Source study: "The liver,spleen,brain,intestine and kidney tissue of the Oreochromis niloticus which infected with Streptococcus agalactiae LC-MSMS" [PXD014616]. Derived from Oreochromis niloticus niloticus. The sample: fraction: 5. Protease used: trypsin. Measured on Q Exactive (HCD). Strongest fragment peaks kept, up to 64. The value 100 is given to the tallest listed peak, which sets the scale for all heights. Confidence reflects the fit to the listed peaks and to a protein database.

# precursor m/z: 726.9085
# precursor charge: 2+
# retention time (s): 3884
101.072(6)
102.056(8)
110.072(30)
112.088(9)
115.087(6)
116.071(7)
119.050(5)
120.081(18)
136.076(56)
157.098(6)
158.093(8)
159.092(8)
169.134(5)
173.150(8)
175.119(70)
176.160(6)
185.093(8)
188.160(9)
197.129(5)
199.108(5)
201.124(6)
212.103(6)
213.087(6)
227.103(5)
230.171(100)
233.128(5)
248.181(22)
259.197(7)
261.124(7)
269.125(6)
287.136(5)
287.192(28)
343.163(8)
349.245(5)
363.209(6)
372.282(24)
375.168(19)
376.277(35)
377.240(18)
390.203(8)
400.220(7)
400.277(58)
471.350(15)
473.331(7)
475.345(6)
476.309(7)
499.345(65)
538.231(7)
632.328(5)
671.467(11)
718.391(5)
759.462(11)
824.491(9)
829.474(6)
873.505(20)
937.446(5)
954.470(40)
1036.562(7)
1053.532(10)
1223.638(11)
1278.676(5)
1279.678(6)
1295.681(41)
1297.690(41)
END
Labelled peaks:
175.119	y1
954.470	y7
1053.532	y8
287.192	b1
400.277	b2
499.345	b3
759.462	b5
873.505	b6
1036.562	b7
158.093	y1-17
287.136	y2-17
400.220	y3-17
937.446	y7-17
259.197	a1
372.282	a2
471.350	a3
718.391	prec-17^2+
169.134	int VP-28
197.129	int VP
233.128	int PY-28
261.124	int PY
375.168	int PYN
538.231	int PYNY
102.056	immonium E
112.088	immonium R-17
136.076	immonium Y
230.171	whole tag
Candidates, best first:
#1 [+229.1629]-GLVPYNYLER (0.99)
PTMs: a TMT 6/10/11-plex tag on the N-terminus
Molecular formula: C65[13C]4H106N15[15N]O18
Calculated monoisotopic mass: 1451.7976 Da
Backbone bonds with an ion: 7 of 9
Species: Oreochromis niloticus
Order not shown by the fragments: P4-Y5, L8-E9